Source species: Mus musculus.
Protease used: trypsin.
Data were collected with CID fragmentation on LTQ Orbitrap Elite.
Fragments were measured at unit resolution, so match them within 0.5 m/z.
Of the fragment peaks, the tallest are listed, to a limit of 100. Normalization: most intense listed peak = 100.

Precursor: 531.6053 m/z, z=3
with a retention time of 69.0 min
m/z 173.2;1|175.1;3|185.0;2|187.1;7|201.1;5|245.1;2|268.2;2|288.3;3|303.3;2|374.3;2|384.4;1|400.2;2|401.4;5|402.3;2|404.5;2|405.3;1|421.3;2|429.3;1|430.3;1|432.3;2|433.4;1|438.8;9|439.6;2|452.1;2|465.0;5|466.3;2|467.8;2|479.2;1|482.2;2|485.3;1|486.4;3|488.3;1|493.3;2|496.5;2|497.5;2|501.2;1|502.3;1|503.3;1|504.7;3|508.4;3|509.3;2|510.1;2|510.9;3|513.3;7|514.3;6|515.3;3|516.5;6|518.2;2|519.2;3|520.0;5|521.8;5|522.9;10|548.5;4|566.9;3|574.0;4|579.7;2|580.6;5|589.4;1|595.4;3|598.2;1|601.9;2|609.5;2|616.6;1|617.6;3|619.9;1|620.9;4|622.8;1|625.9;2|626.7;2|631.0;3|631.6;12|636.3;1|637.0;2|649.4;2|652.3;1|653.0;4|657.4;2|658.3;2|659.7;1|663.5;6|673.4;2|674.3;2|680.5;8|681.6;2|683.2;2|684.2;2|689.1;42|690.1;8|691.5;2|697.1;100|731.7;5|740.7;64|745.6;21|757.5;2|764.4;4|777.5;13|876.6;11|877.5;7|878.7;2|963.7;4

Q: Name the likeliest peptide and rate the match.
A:
  LSMDMLVLEEEKR | 99%

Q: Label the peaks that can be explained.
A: 175.1 is y(1), 201.1 is b(2), 432.3 is y(3), 574.0 is y(9)^2, 631.6 is y(10)^2, 697.1 is y(11)^2, 740.7 is y(12)^2